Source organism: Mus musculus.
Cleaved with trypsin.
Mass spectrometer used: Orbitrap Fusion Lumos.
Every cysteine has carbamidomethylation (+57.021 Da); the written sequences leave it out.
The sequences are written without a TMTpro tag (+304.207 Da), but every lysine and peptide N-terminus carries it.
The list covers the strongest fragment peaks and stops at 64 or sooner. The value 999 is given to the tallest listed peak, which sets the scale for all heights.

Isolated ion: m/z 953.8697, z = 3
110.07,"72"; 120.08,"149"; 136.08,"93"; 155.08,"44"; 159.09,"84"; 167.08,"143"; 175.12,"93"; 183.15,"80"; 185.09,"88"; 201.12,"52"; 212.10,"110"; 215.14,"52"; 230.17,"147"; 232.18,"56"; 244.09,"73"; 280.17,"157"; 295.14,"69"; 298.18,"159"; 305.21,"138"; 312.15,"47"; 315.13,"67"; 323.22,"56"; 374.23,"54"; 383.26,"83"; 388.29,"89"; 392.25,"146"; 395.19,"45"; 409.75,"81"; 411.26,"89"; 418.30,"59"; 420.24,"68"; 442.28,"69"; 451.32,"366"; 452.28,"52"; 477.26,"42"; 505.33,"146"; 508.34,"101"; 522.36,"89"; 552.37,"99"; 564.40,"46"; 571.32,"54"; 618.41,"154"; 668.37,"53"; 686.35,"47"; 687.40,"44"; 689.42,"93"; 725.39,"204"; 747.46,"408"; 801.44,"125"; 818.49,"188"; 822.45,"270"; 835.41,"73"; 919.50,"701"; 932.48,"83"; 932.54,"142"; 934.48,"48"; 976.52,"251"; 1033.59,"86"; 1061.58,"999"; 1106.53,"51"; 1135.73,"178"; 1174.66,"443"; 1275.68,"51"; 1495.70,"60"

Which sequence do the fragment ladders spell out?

A neutral mass of 2858.587 Da follows from the precursor at m/z 953.8697 with charge 3+.

For the y series, read from the C-terminus and start from water plus a proton (19.018):
y1 451.32: +432.30 = K(+304.21)
y2 508.34: +57.02 = G
y3 668.37: +160.03 = C(+57.02)
y4 725.39: +57.02 = G
y5 822.45: +97.06 = P
y6 919.50: +97.05 = P
y7 976.52: +57.02 = G
y9 1275.68: +299.16 = a gap (could be L/I + W, in either order)
Beyond the last y ion, up to the whole peptide (MH+): 1583.91 = a gap of unknown composition

From a start of one proton (1.007), the b ions read from the N-terminal end:
b1 392.25: +391.24 = S with the terminal +304.21
b2 505.33: +113.08 = L/I
b3 618.41: +113.08 = L/I
b4 747.46: +129.05 = E
b5 818.49: +71.03 = A
b6 932.54: +114.05 = N
b7 1061.58: +129.04 = E
b8 1174.66: +113.08 = L/I

Given the precursor mass, the b ion at 1174.66 and the y ion at 1275.68 break bonds that are 410.26 apart: a gap of unknown composition

Result: SLLEANEL<410.26><299.16>GPPGCGK, incomplete where a mass is shown. L = Leu or Ile.

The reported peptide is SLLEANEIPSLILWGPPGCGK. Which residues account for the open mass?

Gap 410.26 -> PSLI (410.253)
Gap 299.16 -> LW (299.163)
Calculated mass 2858.586 Da; observed 2858.587 Da.

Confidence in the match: near certain
Peak identities:
- 155.08: GP internal
- 159.09: immonium W
- 167.08: PS-H2O internal
- 185.09: PS internal
- 201.12: SL internal
- 244.09: NE internal
- 280.17: IPS-H2O internal
- 298.18: IPS internal
- 305.21: tag ion
- 315.13: EAN internal
- 392.25: b1
- 411.26: IPSL internal
- 451.32: y1
- 505.33: b2
- 508.34: y2
- 618.41: b3
- 668.37: y3
- 725.39: y4
- 747.46: b4
- 818.49: b5
- 822.45: y5
- 919.50: y6
- 932.54: b6
- 976.52: y7
- 1033.59: a7
- 1061.58: b7
- 1174.66: b8
- 1275.68: y9